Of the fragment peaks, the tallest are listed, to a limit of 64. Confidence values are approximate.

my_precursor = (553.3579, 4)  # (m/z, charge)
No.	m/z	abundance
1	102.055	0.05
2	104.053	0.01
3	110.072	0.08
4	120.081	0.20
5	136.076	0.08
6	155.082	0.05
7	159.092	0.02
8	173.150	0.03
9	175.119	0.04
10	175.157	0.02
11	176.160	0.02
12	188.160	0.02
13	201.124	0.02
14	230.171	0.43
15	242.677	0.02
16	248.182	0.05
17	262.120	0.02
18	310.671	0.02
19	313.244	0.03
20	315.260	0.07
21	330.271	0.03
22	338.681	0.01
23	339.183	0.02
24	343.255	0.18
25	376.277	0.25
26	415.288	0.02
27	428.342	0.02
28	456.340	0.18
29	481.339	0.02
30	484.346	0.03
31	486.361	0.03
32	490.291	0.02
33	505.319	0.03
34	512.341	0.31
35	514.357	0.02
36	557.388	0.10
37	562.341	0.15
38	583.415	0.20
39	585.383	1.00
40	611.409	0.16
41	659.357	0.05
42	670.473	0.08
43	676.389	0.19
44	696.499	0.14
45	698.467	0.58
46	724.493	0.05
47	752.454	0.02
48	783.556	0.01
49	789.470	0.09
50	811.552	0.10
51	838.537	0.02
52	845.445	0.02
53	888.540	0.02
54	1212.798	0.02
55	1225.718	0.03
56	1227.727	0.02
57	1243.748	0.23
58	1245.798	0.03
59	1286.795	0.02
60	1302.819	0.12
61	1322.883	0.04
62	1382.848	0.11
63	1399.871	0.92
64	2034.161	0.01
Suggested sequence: [+229.1629]-LLELLPGK[+229.1629]VLNGEK[+229.1629] 0.99
Formula: C94[13C]12H183N20[15N]3O26; Monoisotopic mass: 2209.4018 Da; Precursor error: +0.3 ppm; Protein match: Cleavage and polyadenylation specificity factor subunit 7 (CPSF7, Q8N684); Protein's organism: Homo sapiens; Observed mass: 2209.402 Da
Ion assignments: 585.383 b3; 1399.871 y9; 698.467 b4; 230.171 tag ion; 512.341 int. PGK[+229.1629]; 376.277 y1; 676.389 y4; 456.340 b2; 343.255 b1; 611.409 int. PGK[+229.1629]V; 562.341 y3; 1302.819 y8; 1382.848 y9-NH3; 811.552 b5; 557.388 a3; 789.470 y5; 670.473 a4; 315.260 a1; 659.357 y4-NH3; 102.055 Imm-E; 724.493 int. PGK[+229.1629]VL; 155.082 int. PG; 1322.883 b8; 505.319 y2; 1245.798 y7; 838.537 int. PGK[+229.1629]VLN; 514.357 int. GK[+229.1629]V; 415.288 int. GK[+229.1629]; 428.342 a2; 888.540 y6; 783.556 a5

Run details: Sample species: Homo sapiens. Conditions of this sample: strain: iPSC line with NKX2-1 GFP and SFTPC tdTomato reporters; material: iPSC-derived alveolar epithelial type 2 cells; genotype: doxycycline-inducible KRAS G12D in AAVS1; extract: whole proteome; tmt mix: doxycycline vs vehicle. Proteolysis: trypsin. Data acquired on Q Exactive HF-X. These are deconvoluted peaks, so an ion of higher charge, the precursor included, can appear at its 1+ m/z.